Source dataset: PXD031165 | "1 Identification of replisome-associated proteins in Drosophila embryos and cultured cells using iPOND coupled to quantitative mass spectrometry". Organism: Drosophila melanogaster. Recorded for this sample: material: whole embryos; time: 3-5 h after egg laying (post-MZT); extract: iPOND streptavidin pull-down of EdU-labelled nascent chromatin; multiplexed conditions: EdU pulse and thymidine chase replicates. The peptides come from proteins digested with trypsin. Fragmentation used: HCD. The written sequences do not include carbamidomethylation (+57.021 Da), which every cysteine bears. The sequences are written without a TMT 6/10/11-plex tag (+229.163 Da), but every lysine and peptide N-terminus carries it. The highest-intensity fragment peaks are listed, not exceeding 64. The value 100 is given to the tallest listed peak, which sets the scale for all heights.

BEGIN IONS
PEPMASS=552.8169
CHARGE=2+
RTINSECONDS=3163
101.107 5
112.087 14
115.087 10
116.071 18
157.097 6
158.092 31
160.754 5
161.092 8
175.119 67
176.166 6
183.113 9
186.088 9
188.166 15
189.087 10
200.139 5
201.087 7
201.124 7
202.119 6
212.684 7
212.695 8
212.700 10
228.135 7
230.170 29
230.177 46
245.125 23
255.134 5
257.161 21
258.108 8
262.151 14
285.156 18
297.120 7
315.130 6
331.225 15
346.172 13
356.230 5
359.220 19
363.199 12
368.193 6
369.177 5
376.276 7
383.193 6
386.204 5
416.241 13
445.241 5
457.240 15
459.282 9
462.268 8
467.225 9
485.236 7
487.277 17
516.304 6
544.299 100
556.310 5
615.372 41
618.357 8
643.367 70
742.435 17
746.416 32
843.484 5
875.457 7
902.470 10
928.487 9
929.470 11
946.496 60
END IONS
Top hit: EGAGVVTSR
Estimated probability: 99%
Molecular formula: C43[13C]4H82N13[15N]O16; Calculated monoisotopic mass: 1103.6138 Da; Error: +4.9 ppm; Explained intensity: 64%; Backbone bonds with an ion: 8 of 8; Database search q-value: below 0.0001; Neutral mass: 1103.619 Da
Fragment ions:
y1 175.119
y2 262.151
y3 363.199
y4 462.268
y6 618.357
y8 746.416
b1 359.220
b2 416.241
b3 487.277
b4 544.299
b5 643.367
b6 742.435
b7 843.484
y1-NH3 158.092
y2-NH3 245.125
y3-NH3 346.172
y4-NH3 445.241
a1 331.225
a3 459.282
a4 516.304
a5 615.372
int. GV 157.097
int. TS-CO 161.092
int. VT-H2O 183.113
int. GAG 186.088
int. TS 189.087
int. VT 201.124
int. AGV 228.135
int. GAGV 285.156
imm(R-NH3) 112.087
cleaved tag 230.170